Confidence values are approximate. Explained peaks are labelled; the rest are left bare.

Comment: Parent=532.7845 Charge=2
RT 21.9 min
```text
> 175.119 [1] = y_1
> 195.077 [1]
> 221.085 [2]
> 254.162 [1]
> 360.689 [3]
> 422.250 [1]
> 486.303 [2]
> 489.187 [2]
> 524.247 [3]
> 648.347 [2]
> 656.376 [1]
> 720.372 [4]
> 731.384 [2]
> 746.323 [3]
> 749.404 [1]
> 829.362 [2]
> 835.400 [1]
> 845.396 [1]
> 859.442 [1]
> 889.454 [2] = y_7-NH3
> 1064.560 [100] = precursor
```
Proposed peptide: SAFRNVNTR, 60%
Precursor neutral mass: 1063.554 Da

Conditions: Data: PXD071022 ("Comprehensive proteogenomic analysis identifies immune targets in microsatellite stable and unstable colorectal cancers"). The sample comes from Homo sapiens. Recorded for this sample: material: primary tumor tissue (colon); clinical group: colorectal adenocarcinoma; extract: HLA class I peptides (W6/32 immunoprecipitation). Digestion: none; peptides measured without protease treatment. Spectra from Orbitrap Ascend.